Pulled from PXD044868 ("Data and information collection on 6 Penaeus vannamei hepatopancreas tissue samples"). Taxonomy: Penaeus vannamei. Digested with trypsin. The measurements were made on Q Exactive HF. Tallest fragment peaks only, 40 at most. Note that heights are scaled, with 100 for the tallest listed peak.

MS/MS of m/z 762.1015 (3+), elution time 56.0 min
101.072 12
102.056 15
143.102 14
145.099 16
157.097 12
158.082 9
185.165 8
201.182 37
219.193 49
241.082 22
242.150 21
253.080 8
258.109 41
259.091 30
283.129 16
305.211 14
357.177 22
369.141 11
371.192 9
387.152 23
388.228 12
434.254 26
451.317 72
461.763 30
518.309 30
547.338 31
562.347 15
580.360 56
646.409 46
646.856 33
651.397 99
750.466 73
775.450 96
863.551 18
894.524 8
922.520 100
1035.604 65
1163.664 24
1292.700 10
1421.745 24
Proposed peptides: {"[iTRAQ8plex]-ELVEFLQEEIVAEK[iTRAQ8plex]": "confident"}
Chemical formula: C90[13C]14H170N22[15N]2O32
Theoretical neutral mass: 2283.2823 Da
Precursor mass error: +0.1 ppm
Matched intensity: 77%
Labelled peaks:
imm Q 101.072
imm E 102.056
internal-EE-H2O 241.082
internal-LQ 242.150
internal-QE 258.109
internal-EE 259.091
tag ion 305.211
internal-QEE-H2O 369.141
internal-LQE 371.192
internal-QEE 387.152
b1 434.254
y1 451.317
b2 547.338
y2-H2O 562.347
y2 580.360
b3 646.409
y3 651.397
y4 750.466
b4 775.450
y5 863.551
a5 894.524
b5 922.520
b6 1035.604
b7 1163.664
b8 1292.700
b9 1421.745